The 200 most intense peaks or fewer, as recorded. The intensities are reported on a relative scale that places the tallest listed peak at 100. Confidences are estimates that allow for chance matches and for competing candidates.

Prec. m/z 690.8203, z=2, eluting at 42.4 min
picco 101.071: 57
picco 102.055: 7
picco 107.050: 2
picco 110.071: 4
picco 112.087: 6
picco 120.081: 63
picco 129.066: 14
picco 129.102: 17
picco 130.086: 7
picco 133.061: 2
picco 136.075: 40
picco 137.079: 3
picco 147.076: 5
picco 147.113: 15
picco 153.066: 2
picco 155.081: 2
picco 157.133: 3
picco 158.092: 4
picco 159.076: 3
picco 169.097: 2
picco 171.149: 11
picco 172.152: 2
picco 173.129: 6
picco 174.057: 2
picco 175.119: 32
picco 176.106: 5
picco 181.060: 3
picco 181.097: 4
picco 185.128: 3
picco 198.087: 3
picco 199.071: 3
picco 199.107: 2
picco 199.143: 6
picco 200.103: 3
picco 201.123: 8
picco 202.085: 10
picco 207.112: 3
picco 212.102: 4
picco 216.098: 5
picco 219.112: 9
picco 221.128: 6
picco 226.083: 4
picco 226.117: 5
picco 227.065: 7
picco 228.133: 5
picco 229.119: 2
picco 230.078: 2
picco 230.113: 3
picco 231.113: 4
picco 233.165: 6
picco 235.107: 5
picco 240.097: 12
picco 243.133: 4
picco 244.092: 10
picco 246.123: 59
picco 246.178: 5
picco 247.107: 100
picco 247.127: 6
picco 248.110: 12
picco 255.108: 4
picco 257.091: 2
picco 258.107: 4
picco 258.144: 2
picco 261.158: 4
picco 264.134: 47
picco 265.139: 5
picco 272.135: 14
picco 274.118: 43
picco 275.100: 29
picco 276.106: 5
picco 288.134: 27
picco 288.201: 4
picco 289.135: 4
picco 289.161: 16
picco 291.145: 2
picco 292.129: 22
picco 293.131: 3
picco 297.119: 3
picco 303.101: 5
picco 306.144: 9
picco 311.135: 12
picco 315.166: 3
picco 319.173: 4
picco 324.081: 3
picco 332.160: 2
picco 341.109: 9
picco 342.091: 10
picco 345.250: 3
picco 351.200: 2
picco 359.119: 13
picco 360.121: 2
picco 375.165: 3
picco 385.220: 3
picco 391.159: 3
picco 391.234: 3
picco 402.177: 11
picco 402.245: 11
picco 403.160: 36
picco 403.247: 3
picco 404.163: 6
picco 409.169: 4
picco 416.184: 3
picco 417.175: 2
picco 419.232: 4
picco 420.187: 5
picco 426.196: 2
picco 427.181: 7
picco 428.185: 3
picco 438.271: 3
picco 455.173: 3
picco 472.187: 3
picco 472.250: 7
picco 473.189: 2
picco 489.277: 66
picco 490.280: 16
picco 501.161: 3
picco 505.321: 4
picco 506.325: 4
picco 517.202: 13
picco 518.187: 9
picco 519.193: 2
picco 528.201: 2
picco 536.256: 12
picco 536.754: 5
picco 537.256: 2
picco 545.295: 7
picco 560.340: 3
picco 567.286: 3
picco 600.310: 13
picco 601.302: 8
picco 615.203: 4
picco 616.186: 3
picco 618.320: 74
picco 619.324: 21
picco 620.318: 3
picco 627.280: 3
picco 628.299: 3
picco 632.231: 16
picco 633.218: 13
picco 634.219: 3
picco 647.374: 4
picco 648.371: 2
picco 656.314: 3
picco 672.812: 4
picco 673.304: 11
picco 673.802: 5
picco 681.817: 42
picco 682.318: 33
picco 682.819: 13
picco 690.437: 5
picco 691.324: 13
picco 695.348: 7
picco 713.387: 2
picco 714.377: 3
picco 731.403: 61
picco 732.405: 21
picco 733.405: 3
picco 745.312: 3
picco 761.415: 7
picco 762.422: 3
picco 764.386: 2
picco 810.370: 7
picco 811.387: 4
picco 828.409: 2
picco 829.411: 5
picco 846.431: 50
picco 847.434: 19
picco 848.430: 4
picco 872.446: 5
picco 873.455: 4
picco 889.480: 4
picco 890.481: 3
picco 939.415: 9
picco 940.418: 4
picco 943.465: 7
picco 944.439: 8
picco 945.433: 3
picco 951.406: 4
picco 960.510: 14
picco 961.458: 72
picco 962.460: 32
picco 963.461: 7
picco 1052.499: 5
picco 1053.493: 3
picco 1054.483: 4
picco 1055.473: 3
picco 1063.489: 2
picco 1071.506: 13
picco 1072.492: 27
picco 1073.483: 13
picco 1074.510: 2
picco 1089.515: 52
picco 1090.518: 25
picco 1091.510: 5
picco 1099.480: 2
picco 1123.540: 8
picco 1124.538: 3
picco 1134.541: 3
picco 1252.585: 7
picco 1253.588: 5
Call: QYQDDIESLNR
Confidence in the match: 0.99
Other candidates: n/a
Mods: none; Chemical formula: C57H89N17O23; Calculated monoisotopic mass: 1379.6317 Da; Mass error: -4.1 ppm; Share of listed intensity explained: 59%; Cleavages seen: 10 of 10; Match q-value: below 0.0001; Organism: Drosophila melanogaster; Precursor neutral mass: 1379.626 Da
Identified fragments: 175.119 [y1+], 289.161 [y2+], 402.245 [y3+], 489.277 [y4+], 618.320 [y5+], 731.403 [y6+], 846.431 [y7+], 961.458 [y8+], 1089.515 [y9+], 1252.585 [y10+], 292.129 [b2+], 420.187 [b3+], 158.092 [y1-NH3+], 272.135 [y2-NH3+], 385.220 [y3-NH3+], 472.250 [y4-NH3+], 600.310 [y5-H2O+], 713.387 [y6-H2O+], 714.377 [y6-NH3+], 829.411 [y7-NH3+], 944.439 [y8-NH3+], 1071.506 [y9-H2O+], 1072.492 [y9-NH3+], 536.256 [y9-H2O++], 274.118 [b2-H2O+], 275.100 [b2-NH3+], 402.177 [b3-H2O+], 403.160 [b3-NH3+], 517.202 [b4-H2O+], 518.187 [b4-NH3+], 632.231 [b5-H2O+], 633.218 [b5-NH3+], 745.312 [b6-H2O+], 101.071 [a1+], 264.134 [a2+], 681.817 [p-H2O++], 173.129 [int(SL-CO)], 201.123 [int(SL)], 216.098 [int(QD-CO)], 228.133 [int(LN)], 229.119 [int(DI)], 243.133 [int(IE)], 244.092 [int(QD)], 315.166 [int(SLN)], 359.119 [int(QDD)], 473.189 [int(DDIE)], 102.055 [Imm-E], 112.087 [Imm-R-NH3], 136.075 [Imm-Y], 137.079 [Imm-Y M+1], 265.139 [a2+ M+1], 276.106 [b2-NH3+ M+1], 293.131 [b2+ M+1], 360.121 [int(QDD) M+1], 403.247 [y3+ M+1], 404.163 [b3-NH3+ M+1], 490.280 [y4+ M+1], 519.193 [b4-NH3+ M+1], 536.754 [y9-H2O++ M+1], 537.256 [y9-H2O++ M+2], 619.324 [y5+ M+1], 634.219 [b5-NH3+ M+1], 682.318 [p-H2O++ M+1], 682.819 [p-H2O++ M+2], 732.405 [y6+ M+1], 733.405 [y6+ M+2], 847.434 [y7+ M+1], 848.430 [y7+ M+2], 962.460 [y8+ M+1], 963.461 [y8+ M+2], 1090.518 [y9+ M+1], 1253.588 [y10+ M+1]

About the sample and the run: The sample was sourced from Drosophila melanogaster. Digestion was done with trypsin. These are HCD spectra acquired on Q Exactive.